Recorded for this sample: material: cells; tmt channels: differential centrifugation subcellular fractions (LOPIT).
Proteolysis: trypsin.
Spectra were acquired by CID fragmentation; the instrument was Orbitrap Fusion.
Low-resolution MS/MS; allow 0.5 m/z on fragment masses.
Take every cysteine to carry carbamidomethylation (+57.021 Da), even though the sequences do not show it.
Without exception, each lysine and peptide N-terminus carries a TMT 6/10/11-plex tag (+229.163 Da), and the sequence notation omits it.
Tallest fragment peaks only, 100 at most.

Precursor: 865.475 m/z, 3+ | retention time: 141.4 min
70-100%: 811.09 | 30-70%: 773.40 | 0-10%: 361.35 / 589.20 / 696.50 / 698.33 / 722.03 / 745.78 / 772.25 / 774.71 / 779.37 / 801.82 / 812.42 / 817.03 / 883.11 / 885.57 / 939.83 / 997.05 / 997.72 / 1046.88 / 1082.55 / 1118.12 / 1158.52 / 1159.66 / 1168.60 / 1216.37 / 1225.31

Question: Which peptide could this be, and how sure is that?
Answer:
#1 TKEPGSFGEPLYLDVAATIQ | almost certain, 99%

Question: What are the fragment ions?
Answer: b9 2+ = 696.50; b11 2+ = 801.82; b15 2+ = 1046.88; b16 2+ = 1082.55; b18 2+ = 1168.60; y8-H2O = 812.42

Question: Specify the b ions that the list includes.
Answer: b9, b11, b15, b16 and b18.

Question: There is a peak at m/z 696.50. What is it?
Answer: You are looking at b9 2+ at m/z 696.50, which corresponds to the first 9 residues (TKEPGSFGE), charge 2+.